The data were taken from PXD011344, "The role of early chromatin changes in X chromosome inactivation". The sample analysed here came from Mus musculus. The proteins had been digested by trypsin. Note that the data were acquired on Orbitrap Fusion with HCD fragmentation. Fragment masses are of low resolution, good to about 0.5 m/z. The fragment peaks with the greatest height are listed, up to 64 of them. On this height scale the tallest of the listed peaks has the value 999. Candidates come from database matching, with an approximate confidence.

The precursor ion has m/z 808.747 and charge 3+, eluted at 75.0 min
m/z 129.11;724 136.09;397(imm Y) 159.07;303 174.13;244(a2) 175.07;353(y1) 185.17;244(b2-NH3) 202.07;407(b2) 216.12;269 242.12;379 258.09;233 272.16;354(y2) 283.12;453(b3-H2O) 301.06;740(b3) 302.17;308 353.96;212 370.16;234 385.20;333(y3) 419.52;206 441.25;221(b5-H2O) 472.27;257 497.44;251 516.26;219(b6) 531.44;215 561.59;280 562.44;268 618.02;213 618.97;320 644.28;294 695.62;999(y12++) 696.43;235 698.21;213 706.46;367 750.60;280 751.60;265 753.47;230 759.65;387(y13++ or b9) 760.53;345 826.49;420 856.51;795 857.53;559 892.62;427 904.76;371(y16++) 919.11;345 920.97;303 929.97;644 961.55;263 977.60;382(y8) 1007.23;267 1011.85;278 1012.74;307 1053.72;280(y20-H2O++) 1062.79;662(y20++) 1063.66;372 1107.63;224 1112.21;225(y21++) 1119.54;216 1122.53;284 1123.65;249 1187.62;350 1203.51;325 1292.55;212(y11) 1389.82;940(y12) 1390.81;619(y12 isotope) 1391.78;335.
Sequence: NSVTGGTAAFEPSLDYCVVKIPR
Posterior probability: 0.99
Not ruled out: n/a
Modified residues: none
Chemical formula: C107H170N28O34S
Explained intensity: 39%
Backbone bonds with an ion: 10 of 22
Protein match: Multifunctional protein CAD (Cad, B2RQC6)
Taxon: Mus musculus
Precursor neutral mass: 2423.219 Da